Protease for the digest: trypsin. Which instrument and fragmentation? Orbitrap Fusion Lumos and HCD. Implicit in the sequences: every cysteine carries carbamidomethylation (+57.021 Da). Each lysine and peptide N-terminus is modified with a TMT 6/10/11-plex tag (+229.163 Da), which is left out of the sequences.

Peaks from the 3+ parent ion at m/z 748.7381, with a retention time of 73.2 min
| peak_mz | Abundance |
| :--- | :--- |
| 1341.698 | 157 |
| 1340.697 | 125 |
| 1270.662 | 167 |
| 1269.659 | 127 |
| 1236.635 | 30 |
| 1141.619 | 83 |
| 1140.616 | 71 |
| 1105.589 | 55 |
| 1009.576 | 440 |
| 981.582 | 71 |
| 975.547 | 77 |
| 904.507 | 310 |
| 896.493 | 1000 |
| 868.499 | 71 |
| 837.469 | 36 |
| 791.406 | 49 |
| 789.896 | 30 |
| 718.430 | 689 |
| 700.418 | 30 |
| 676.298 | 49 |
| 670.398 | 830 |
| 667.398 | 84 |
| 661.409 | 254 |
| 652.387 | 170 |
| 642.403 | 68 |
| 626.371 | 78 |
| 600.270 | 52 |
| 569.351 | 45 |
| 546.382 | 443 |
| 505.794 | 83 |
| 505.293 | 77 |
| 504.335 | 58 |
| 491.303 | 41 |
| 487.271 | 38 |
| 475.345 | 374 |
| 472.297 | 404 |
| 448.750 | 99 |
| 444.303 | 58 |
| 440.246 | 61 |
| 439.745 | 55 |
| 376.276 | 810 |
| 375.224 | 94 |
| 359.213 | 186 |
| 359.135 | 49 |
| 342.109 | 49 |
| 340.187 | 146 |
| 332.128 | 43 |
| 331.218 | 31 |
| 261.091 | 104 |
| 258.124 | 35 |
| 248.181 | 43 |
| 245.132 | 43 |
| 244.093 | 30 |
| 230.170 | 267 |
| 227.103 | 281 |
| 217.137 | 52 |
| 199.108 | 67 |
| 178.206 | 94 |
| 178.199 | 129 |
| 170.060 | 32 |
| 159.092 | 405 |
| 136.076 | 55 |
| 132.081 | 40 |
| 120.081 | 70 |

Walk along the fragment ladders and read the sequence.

The precursor appears at m/z 748.7381 with charge 3+; its neutral mass is 2243.192 Da.

Starting from water plus a proton (19.018), the y series reads from the C-terminus:
y1 376.276: +357.258 = K(+229.16)
y2 475.345: +99.069 = V
y3 546.382: +71.037 = A
y4 661.409: +115.027 = D
y5 718.430: +57.021 = G
y6 904.507: +186.077 = W
y7 975.547: +71.040 = A
Remainder from the last y ion to MH+: 1268.65 = a gap that this step does not resolve

b ions read from the N-terminal end; the starting point is a proton (1.007):
b1 359.213: +358.206 = E with the terminal +229.16
b2 472.297: +113.084 = L/I
b3 569.351: +97.054 = P
b4 670.398: +101.047 = T
b6 896.493: +226.095 = possibly E + P
b7 1009.576: +113.083 = L/I
b8 1140.616: +131.040 = M
b9 1269.659: +129.043 = E
b10 1340.697: +71.038 = A

These steps get as far as ELPT(226.095 Da)LMEAWGDAVK, leaving the gaps open. Leu and Ile weigh the same, so both are written L.

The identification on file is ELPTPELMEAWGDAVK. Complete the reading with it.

- PE: calculated 226.095, observed 226.095
Whole peptide: calculated 2243.191 Da, measured 2243.192.

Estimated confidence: 99%
Explained peaks: 376.276 = y1, 475.345 = y2, 546.382 = y3, 661.409 = y4, 718.430 = y5, 904.507 = y6, 975.547 = y7, 359.213 = b1, 472.297 = b2, 569.351 = b3, 670.398 = b4, 896.493 = b6, 1009.576 = b7, 1140.616 = b8, 1269.659 = b9, 1340.697 = b10, 700.418 = y5-18, 652.387 = b4-18, 331.218 = a1, 444.303 = a2, 642.403 = a4, 868.499 = a6, 981.582 = a7, 199.108 = int PT, 217.137 = int LM-28, 227.103 = int PE, 244.093 = int GDA, 245.132 = int LM, 258.124 = int AW, 261.091 = int ME, 332.128 = int MEA, 340.187 = int PEL, 359.135 = int WGD, 600.270 = int PELME, 159.092 = imm(W), 230.170 = whole tag, 1141.619 = b8 isotope, 1270.662 = b9 isotope, 1341.698 = b10 isotope